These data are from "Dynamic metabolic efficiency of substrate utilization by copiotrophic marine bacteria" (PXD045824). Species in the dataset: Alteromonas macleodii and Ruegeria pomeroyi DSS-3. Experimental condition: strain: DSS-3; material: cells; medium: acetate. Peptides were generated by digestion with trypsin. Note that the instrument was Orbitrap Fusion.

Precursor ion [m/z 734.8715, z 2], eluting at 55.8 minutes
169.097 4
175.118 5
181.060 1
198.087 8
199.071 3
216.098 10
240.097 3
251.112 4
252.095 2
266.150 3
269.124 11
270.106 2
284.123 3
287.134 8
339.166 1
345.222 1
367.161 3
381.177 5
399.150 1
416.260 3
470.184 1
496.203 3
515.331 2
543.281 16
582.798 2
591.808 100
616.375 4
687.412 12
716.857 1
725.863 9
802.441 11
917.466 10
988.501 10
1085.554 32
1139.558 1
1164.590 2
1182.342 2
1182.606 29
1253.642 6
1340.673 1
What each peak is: y1 +R 175.12; y3 +AV 345.22; y4 +A 416.26; y5 +V 515.33; y6 +T 616.38; y7 +A 687.41; y8 +D 802.44; y9 +D 917.47; y10 +A 988.50; y11 +P 1085.55; y11(2+) 543.28; y12 +P 1182.61; y12(2+) 591.81; y13 +A 1253.64; y14 +S 1340.67; b2 +QS 216.10; b3 +A 287.13; y12-H2O 1164.59; y12-H2O(2+) 582.80; b2-H2O 198.09; b2-NH3 199.07; b3-H2O 269.12; b3-NH3 270.11; b4-NH3 367.16; precursor-H2O(2+) 725.86; int(AP) 169.10; int(APP) 266.15; int(PAD) 284.12; int(PPAD) 381.18; int(PADD) 399.15; int(PADDA) 470.18; int(PPADD) 496.20
First choice: QSAPPADDATVAAVR
P(correct): 0.99
Other candidates: none
Modified residues: none; Chemical formula: C61H101N19O23; Error: -2.3 ppm; Bonds covered: 13 of 14; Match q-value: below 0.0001; From protein: Lipoprotein, putative (SPO0304, Q5LX94); Residues: 20-34; Precursor neutral mass: 1467.728 Da